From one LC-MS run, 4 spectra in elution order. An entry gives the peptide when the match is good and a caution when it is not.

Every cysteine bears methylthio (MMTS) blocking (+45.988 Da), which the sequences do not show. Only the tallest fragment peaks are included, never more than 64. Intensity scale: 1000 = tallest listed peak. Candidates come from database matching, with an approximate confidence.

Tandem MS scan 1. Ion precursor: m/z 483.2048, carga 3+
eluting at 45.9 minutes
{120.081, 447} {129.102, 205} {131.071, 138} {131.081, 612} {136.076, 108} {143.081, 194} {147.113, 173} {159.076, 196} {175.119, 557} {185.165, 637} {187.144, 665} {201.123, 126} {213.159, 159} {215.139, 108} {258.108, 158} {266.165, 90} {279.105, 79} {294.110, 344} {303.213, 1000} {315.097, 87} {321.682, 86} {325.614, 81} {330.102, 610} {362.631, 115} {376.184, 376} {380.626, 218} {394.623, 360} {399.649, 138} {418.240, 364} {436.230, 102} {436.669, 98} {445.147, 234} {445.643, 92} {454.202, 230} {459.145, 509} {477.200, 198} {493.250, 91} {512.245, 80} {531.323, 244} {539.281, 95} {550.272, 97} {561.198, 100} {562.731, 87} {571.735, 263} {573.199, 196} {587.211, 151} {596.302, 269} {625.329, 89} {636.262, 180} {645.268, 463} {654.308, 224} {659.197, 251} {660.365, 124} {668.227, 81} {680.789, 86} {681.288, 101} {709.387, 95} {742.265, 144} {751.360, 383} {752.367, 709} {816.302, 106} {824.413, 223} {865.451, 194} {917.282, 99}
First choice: SAFAEDEELDKR with a calcium ion in place of two protons (+37.947 Da); the site is not settled, 0.90
Measured neutral mass: 1446.593 Da
Fragment assignments: 120.08 [F immonium]; 131.08 [a2]; 159.08 [b2]; 175.12 [y1]; 266.17 [y4++]; 303.21 [y2]; 321.68 [y5-H2O++]; 418.24 [y3]; 477.20 [precursor-H2O+++]; 531.32 [y4]; 562.73 [y9-H2O++]; 571.74 [y9++]; 636.26 [y10-H2O++]; 645.27 [y10++]; 659.20 [b6]; 660.37 [y5]; 680.79 [y11++]; 681.29 [y11++ isotope]; 917.28 [b8]

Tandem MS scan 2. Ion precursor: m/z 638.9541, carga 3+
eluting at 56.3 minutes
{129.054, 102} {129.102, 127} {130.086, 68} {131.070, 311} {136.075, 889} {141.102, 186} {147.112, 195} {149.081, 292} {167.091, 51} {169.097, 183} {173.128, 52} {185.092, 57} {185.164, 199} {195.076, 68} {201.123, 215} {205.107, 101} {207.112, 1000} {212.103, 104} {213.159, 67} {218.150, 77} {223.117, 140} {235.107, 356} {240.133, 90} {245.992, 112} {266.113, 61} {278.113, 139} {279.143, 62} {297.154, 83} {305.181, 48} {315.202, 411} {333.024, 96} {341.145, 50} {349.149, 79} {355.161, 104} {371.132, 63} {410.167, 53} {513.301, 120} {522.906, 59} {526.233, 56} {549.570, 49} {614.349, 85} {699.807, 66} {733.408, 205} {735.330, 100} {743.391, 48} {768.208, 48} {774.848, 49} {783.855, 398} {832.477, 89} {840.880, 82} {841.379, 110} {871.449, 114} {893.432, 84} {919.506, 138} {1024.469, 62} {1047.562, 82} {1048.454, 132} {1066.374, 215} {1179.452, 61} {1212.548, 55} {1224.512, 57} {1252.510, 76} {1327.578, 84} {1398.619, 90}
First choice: AYNPAADSTMGAETPTPAK and a sodium ion in place of a proton (+21.982 Da), position not fixed by the fragments, 0.90
Measured neutral mass: 1913.840 Da
Fragment assignments: 129.10 [y1-H2O]; 130.09 [y1-NH3]; 136.08 [Y immonium]; 141.10 [internal-PA-CO]; 147.11 [y1]; 169.10 [internal-PA]; 201.12 [y2-NH3]; 207.11 [a2]; 212.10 [internal-NP]; 218.15 [y2]; 235.11 [b2]; 240.13 [internal-PAA]; 278.11 [internal-YN]; 315.20 [y3]; 349.15 [b3]; 355.16 [internal-PAAD]; 513.30 [y5]; 522.91 [y16+++]; 614.35 [y6]; 699.81 [y14++]; 735.33 [y15++]; 774.85 [y16-H2O++]; 783.86 [y16++]; 840.88 [y17++]; 841.38 [y17++ isotope]; 893.43 [y9]; 1024.47 [y10]; 1212.55 [y12]; 1327.58 [y13]; 1398.62 [y14]

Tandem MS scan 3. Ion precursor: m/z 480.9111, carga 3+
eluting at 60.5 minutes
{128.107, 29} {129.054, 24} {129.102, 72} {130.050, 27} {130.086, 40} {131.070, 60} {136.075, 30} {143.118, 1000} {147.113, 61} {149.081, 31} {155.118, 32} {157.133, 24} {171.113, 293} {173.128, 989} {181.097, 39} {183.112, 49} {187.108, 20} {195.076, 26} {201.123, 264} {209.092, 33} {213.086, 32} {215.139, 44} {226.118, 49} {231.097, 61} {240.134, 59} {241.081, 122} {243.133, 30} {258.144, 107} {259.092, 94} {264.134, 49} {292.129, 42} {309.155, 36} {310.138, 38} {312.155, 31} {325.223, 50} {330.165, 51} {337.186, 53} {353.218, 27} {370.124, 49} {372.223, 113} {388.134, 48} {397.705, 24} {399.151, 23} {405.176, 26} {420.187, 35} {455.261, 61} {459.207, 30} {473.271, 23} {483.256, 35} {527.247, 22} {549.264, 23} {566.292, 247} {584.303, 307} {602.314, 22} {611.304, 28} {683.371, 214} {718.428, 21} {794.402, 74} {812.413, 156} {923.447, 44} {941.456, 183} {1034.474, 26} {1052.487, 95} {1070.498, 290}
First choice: unknown
Measured neutral mass: 1439.711 Da

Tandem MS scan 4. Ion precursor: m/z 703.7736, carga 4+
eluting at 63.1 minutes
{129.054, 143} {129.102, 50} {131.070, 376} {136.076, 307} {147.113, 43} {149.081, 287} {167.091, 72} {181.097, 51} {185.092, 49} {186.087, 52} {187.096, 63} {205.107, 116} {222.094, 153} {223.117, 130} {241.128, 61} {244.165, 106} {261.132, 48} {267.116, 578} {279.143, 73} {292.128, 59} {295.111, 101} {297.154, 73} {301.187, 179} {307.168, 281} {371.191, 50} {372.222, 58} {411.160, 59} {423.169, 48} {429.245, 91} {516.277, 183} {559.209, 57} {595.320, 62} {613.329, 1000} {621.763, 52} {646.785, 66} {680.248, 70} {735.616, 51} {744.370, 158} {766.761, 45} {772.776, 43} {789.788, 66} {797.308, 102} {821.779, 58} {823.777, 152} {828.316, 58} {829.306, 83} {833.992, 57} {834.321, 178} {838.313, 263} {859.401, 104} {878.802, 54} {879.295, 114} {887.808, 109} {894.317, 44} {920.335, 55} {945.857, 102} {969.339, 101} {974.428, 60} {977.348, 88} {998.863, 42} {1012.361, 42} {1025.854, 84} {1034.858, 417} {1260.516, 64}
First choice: MYQGGAGGAEGSAPSYSGGDDDMPSGAGPK, carrying a calcium ion in place of two protons (+37.947 Da) at an undetermined site, 0.90
Measured neutral mass: 2811.065 Da
Fragment assignments: 129.10 [y1-H2O]; 136.08 [Y immonium]; 147.11 [y1]; 185.09 [internal-PS]; 186.09 [internal-QG]; 244.17 [y2]; 267.12 [a2]; 292.13 [internal-YQ]; 295.11 [b2]; 301.19 [y3]; 307.17 [y7++]; 372.22 [y4]; 423.17 [b3]; 429.25 [y5]; 516.28 [y6]; 595.32 [y7-H2O]; 613.33 [y7]; 744.37 [y8]; 789.79 [y16++]; 829.31 [y17-H2O++]; 838.31 [y17++]; 859.40 [y9]; 945.86 [y20++]; 974.43 [y10]

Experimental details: Biological source: Marchantia polymorpha. The digest was prepared with trypsin. Instrument = Orbitrap Exploris 480; fragmentation = HCD.